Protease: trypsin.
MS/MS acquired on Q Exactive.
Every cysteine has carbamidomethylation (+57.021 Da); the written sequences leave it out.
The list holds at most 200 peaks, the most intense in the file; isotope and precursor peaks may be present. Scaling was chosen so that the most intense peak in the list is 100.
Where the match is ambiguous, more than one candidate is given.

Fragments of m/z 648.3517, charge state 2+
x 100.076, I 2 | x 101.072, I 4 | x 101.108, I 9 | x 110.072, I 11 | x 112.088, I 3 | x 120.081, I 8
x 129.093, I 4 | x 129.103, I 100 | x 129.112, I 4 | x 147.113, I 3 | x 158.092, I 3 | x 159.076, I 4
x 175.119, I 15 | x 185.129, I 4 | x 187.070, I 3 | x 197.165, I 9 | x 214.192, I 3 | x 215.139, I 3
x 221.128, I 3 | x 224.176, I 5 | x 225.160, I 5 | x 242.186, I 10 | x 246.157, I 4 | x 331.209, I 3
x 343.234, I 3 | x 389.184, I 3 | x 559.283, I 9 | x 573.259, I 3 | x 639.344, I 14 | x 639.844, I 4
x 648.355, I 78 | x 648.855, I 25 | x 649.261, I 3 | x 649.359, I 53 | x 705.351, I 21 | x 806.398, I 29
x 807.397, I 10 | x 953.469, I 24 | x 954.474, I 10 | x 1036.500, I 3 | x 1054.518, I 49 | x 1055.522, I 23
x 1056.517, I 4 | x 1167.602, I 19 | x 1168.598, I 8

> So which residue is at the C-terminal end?
Arginine (R)

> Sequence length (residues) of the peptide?
Its length is 12 residues.

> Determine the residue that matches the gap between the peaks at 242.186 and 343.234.
Subtraction gives 101.048, which matches the residue mass of threonine (T) (101.048).

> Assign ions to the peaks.
175.12 y1+ +R; 331.21 y3+ +VG; 705.35 y7+; 806.40 y8+ +T; 953.47 y9+ +F; 1054.52 y10+ +T; 1167.60 y11+ +L; 242.19 b2+ +KL; 343.23 b3+ +T; 158.09 y1-NH3+; 1036.50 y10-H2O+; 224.18 b2-H2O+; 225.16 b2-NH3+; 101.11 a1+; 214.19 a2+; 639.34 prec-H2O++; 648.36 prec++; 159.08 int(TG); 215.14 int(LT); 112.09 imm(R-NH3); 120.08 imm(F); 129.11 imm(R); 639.84 prec-H2O++ iso1; 648.86 prec++ iso1; 807.40 y8+ iso1; 954.47 y9+ iso1; 1055.52 y10+ iso1; 1056.52 y10+ iso2; 1168.60 y11+ iso1

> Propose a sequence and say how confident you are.
KLTFTGSTEVGR [near certain]

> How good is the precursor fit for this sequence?
theoretical_mz=648.3513; error=+0.6 ppm.

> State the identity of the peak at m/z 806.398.
Assignment for m/z 806.398: y8+, i.e. the last 8 residues (TGSTEVGR), charge 1+.